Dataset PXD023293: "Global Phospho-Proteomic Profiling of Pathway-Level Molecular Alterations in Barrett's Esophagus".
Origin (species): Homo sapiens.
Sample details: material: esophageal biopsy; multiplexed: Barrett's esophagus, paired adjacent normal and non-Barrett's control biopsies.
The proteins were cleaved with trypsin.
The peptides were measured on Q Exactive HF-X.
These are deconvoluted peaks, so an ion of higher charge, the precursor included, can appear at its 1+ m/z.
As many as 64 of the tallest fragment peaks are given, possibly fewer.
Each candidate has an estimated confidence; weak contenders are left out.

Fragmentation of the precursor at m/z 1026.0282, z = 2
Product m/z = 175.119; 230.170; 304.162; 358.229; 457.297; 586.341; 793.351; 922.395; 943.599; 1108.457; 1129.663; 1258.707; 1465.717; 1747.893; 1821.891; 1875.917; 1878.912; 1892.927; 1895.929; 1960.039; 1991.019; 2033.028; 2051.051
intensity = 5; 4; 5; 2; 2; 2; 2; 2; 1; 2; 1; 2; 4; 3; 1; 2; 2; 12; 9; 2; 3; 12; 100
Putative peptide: [+229.1629]-GAVEK[+229.1629]GEELSC[+57.0215]EER
P(correct): 99%
Lower-ranked matches: none close
Modifications: a TMT 6/10/11-plex tag on the N-terminus, a TMT 6/10/11-plex tag on K5 and carbamidomethylation on C11
Elemental formula: C79[13C]8H145N21[15N]2O31S
Share of listed intensity explained: 76%
Protein: 14-3-3 protein sigma (SFN, P31947)
Protein positions: 28-41
Fragment matches:
  175.119 y1
  230.170 intact tag
  304.162 y2
  358.229 b2
  457.297 b3
  586.341 b4
  793.351 y6
  922.395 y7
  943.599 b5
  1108.457 y9
  1129.663 b7
  1258.707 b8
  1465.717 y10
  1747.893 b12
  2051.051 p